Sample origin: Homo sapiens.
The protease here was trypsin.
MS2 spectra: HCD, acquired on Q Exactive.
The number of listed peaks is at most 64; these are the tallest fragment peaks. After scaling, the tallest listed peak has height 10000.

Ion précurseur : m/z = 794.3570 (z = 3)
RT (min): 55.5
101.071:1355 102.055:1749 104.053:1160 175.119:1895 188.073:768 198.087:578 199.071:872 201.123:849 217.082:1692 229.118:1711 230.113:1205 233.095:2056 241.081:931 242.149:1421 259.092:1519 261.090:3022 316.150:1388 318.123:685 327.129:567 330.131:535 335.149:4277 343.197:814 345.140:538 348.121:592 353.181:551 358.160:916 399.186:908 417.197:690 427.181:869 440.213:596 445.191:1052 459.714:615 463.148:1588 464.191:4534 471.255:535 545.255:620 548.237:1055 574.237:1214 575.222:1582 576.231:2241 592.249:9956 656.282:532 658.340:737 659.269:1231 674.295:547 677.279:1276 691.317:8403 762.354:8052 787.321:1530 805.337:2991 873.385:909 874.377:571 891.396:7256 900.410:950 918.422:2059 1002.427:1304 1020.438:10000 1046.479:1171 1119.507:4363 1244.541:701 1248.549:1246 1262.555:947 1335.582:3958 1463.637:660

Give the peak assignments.
175.119: y1 +R
335.149: y2 +C(cam)
464.191: y3 +E
592.249: y4 +Q
691.317: y5 +V
762.354: y6 +A
891.396: y7 +E
1020.438: y8 +E
1119.507: y9 +V
1248.549: y10 +E
1335.582: y11 +S
1463.637: y12 +Q
261.090: b2 +ME
348.121: b3 +S
463.148: b4 +D
576.231: b5 +L
677.279: b6 +T
805.337: b7 +Q
918.422: b8 +L
1046.479: b9 +Q
1262.555: b11 +SE
318.123: y2-NH3
574.237: y4-H2O
575.222: y4-NH3
674.295: y5-NH3
873.385: y7-H2O
874.377: y7-NH3
1002.427: y8-H2O
659.269: b6-H2O
787.321: b7-H2O
900.410: b8-H2O
1244.541: b11-H2O
233.095: a2
548.237: a5
199.071: int ES-H2O
201.123: int DL-CO
217.082: int ES
229.118: int DL
230.113: int TQ
241.081: int EE-H2O
242.149: int QL
259.092: int EE
316.150: int SDL
327.129: int QSE-H2O
330.131: int EEA
343.197: int LTQ
345.140: int QSE
358.160: int EVE
417.197: int SDLT
445.191: int ESDL
471.255: int TQLQ
101.071: immonium Q
102.055: immonium E
104.053: immonium M

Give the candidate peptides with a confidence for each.
MESDLTQLQSEVEEAVQEC(cam)R
Estimated confidence: secure

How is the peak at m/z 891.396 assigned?
Assignment for m/z 891.396: y7, i.e. the last 7 residues (EAVQECR), charge 1+.

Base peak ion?
The signal at m/z 1020.438 is annotated y8: the last 8 residues (EEAVQECR), charge 1+.

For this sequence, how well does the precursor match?
That is an error of -1.3 ppm, since the calculated m/z is 794.3580.